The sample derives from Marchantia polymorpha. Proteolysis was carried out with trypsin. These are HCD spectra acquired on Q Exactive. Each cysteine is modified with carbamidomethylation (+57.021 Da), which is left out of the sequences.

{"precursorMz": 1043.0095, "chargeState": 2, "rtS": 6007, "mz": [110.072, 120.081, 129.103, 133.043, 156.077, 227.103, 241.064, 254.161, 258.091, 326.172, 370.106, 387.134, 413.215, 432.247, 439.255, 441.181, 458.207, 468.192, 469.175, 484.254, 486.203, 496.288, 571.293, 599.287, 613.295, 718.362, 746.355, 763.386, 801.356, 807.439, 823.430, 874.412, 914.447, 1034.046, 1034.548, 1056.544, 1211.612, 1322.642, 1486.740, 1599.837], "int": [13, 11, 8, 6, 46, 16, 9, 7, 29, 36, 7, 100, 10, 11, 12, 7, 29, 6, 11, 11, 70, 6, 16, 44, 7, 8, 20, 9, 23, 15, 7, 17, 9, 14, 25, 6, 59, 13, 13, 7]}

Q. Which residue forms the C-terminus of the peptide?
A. Residue: histidine (H).

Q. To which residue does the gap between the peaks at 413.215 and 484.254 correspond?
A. The peaks are 71.039 apart, matching alanine (A) with residue mass 71.037.

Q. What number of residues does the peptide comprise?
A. Its length is 19 residues.

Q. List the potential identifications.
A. CPEVLFQPSLIGMEASGIH [99%]

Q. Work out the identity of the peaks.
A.
ion	m/z
b3	387.134
b4	486.203
y12	1211.612
y1	156.077
b5	599.287
PEV internal	326.172
a4	458.207
b2	258.091
y8	801.356
b6	746.355
b7	874.412
PE internal	227.103
a5	571.293
y13-NH3	1322.642
imm(H)	110.072
y14	1486.740
PEVL internal	439.255
y5	484.254
imm(F)	120.081
y4	413.215
y9	914.447
a6	718.362
y6	613.295
b4-H2O	468.192
a1	133.043

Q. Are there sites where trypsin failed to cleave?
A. The peptide contains none.

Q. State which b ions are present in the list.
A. b2, b3, b4, b5, b6 and b7.